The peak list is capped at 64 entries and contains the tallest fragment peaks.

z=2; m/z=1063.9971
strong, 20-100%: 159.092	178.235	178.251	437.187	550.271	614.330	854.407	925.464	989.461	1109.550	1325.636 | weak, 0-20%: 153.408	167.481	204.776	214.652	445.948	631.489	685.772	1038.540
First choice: SYWLSTSEAIPMM(ox)PVNER (very low, 30%); alternatively SYWLSTSEAIPM(ox)MPVNER (very low, 25%)
Localization is not certain.
Interpreted peaks (best match): 159.092: immonium W, 437.187: b3, 550.271: b4, 614.330: y5, 989.461: y8, 1038.540: y9-CH4SO

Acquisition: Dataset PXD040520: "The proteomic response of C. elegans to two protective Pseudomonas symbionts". Origin (species): Caenorhabditis elegans. Recorded for this sample: material: whole body; genotype: wild type; treatment: Pseudomonas lurida MYb11; time: 12 h post L4 (young adult); medium: peptone-free medium plates. Digestion: trypsin. Data were collected with HCD fragmentation on Orbitrap Fusion Lumos.